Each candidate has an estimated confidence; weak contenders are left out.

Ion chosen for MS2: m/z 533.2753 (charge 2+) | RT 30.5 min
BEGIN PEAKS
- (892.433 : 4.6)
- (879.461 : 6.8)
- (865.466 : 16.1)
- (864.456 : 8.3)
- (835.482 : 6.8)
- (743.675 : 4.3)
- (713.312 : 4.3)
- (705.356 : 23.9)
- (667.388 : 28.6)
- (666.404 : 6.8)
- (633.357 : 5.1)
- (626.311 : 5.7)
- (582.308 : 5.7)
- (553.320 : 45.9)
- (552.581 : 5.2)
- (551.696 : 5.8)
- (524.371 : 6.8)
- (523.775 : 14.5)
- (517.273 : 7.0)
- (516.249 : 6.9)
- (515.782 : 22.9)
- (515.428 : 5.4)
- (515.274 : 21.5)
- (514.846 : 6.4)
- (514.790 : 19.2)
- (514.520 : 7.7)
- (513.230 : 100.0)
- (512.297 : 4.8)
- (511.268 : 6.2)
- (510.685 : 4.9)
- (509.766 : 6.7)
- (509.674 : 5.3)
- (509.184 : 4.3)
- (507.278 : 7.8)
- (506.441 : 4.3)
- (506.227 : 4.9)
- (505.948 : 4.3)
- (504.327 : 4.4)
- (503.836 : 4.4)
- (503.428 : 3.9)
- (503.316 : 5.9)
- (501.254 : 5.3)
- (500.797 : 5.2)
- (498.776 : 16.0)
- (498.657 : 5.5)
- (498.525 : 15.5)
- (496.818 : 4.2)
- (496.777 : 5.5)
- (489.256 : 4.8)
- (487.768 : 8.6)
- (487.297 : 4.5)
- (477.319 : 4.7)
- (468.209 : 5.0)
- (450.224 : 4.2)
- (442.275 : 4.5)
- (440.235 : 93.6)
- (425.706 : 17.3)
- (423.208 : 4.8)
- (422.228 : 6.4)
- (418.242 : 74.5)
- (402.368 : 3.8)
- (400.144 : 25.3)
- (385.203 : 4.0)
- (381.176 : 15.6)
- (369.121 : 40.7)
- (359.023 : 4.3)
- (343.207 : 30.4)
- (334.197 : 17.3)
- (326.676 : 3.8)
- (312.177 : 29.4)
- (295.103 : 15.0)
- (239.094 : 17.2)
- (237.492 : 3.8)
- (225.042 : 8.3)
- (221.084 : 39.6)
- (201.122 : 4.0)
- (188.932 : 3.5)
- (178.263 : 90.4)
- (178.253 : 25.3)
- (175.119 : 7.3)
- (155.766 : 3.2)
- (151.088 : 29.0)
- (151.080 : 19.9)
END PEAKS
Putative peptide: [-17.0265]-QSSNLIQHR
Posterior probability: 99%
Alternatives: none found
Modifications: cyclisation to pyroglutamate on the N-terminus
Molecular formula: C44H72N16O15
Precursor error: -0.2 ppm
Explained intensity: 27%
Bonds covered: 5 of 8
Protein: Zinc finger protein 22 (ZNF22, P17026)
Order not shown by the fragments: Q1-N4
Annotation: 175.119: y1+ | 312.177: y2+ | 440.235: y3+ | 553.320: y4+ | 666.404: y5+ | 400.144: b4+ | 513.230: b5+ | 626.311: b6+ | 422.228: y3-H2O+ | 423.208: y3-NH3+

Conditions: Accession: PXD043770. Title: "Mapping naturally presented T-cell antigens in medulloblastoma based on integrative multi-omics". This one is from Homo sapiens. There was no protease digestion in this experiment. Acquired on Orbitrap Fusion Lumos with CID.